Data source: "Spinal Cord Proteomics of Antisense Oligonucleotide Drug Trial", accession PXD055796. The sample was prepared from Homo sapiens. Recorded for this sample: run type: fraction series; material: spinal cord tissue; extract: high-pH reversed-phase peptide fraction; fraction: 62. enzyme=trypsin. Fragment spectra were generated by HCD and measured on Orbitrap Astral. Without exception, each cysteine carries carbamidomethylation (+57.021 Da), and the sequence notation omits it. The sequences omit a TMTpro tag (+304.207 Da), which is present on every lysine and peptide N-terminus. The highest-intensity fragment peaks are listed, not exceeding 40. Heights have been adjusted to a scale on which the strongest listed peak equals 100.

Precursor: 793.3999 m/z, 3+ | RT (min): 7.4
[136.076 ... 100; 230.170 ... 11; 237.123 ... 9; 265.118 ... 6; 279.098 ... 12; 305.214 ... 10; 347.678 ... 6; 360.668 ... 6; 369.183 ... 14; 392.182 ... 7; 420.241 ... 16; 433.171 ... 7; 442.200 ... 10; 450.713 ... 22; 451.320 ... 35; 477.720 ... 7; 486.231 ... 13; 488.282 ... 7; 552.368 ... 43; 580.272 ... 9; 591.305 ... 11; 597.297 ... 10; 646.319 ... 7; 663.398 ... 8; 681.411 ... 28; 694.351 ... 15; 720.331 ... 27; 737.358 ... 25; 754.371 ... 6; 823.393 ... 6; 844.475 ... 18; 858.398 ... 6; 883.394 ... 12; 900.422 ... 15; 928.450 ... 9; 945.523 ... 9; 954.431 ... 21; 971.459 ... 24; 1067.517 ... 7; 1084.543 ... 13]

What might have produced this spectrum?
DCR[+0.9840]YALYDATYETK
Confidence: very likely

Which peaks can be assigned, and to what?
451.320 = y1 | 552.368 = y2 | 681.411 = y3 | 844.475 = y4 | 945.523 = y5 | 420.241 = b1 | 580.272 = b2 | 737.358 = b3 | 369.183 = b3++ | 900.422 = b4 | 450.713 = b4++ | 971.459 = b5 | 486.231 = b5++ | 1084.543 = b6 | 663.398 = y3-H2O | 720.331 = b3-NH3 | 360.668 = b3-NH3++ | 883.394 = b4-NH3 | 442.200 = b4-NH3++ | 954.431 = b5-NH3 | 477.720 = b5-NH3++ | 1067.517 = b6-NH3 | 237.123 = TY-CO internal | 265.118 = TY internal | 279.098 = YD internal | 392.182 = LYD internal | 136.076 = Imm-Y | 305.214 = whole tag

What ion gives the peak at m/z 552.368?
That's y2 at m/z 552.368, in other words the last 2 residues (TK), charge 1+.

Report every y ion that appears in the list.
y1, y2, y3, y4 and y5.

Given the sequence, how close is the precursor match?
m/z calculated: 793.3992. Resulting error: +0.9 ppm.

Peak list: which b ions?
b1, b2, b3, b4, b5 and b6.